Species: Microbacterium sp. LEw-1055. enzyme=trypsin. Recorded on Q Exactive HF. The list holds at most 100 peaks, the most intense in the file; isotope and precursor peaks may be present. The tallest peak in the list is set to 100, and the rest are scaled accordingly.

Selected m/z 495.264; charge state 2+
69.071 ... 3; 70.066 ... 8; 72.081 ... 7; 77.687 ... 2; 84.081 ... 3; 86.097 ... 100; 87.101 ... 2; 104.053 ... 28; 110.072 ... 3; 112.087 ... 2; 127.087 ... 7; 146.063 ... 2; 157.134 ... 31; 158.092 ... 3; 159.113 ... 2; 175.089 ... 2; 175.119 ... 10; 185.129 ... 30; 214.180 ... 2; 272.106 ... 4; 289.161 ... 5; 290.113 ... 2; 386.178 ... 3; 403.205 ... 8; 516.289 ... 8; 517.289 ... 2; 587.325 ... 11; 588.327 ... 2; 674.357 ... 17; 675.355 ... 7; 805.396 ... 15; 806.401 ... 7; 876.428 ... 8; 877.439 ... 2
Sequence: IAMSALNGGR
Match probability: 99%
Other possibilities: nothing close
Chemical formula: C40H72N14O13S; Bonds covered: 8 of 9; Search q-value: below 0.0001; Observed mass: 988.513 Da; Stretches of unproven order: none
Peak labels: L/I immonium (86.097), L/I immonium isotope (87.101), M immonium (104.053), R-NH3 immonium (112.087), a2 (157.134), y1-NH3 (158.092), y1 (175.119), b2 (185.129), y3 (289.161), y4-NH3 (386.178), b4 (403.205), y5 (516.289), y5 isotope (517.289), b6 (587.325), b6 isotope (588.327), y7 (674.357), y7 isotope (675.355), y8 (805.396), y8 isotope (806.401), y9 (876.428), y9 isotope (877.439)